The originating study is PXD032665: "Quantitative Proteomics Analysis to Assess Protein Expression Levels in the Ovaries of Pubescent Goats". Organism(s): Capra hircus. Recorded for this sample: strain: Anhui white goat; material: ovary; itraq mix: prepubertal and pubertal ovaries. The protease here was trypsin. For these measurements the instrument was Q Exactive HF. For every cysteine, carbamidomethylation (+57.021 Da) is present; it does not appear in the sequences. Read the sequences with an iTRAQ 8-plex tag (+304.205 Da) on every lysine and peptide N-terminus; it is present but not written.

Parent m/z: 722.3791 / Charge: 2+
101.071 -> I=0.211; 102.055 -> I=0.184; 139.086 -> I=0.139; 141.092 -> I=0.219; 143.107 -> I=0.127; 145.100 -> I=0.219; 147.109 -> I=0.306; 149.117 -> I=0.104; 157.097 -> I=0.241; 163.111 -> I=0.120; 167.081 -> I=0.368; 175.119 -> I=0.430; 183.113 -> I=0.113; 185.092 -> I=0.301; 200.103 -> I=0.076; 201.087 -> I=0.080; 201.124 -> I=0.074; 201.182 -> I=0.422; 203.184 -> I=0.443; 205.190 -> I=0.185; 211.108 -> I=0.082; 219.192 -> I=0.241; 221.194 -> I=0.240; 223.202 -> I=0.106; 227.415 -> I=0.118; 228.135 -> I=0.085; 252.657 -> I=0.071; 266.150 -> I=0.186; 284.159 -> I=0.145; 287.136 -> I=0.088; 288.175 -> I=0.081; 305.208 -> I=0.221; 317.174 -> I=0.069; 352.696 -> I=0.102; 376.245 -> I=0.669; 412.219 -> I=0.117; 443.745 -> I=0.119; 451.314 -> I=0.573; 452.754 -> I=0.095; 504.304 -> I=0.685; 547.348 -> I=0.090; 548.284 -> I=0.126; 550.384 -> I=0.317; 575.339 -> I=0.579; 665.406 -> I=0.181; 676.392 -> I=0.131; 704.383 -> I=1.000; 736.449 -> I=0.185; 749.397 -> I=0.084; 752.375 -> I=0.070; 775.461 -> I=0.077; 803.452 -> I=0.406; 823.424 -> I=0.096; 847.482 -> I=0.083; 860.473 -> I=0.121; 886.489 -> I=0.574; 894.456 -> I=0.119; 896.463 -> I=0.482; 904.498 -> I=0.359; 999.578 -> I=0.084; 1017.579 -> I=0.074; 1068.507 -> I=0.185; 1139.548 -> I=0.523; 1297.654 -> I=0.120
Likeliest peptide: AGDFGAAFVER (0.99)
Formula: C58[13C]7H98N17[15N]O19
Matched intensity: 17%
Taxon: Capra hircus
Peak assignments: 102.055 = immonium E; 175.119 = y1; 287.136 = y2-NH3; 376.245 = b1; 749.397 = y7; 752.375 = b5; 823.424 = b6; 894.456 = b7; 896.463 = y8; 1068.507 = y10
Looks chimeric with: AQAEVTLPSVQADVK, charge 3, m/z 722.08; its peaks: 451.314 = y1; 504.304 = b2; 550.384 = y2; 704.383 = b4; 736.449 = y4; 803.452 = b5; 904.498 = b6; 1017.579 = b7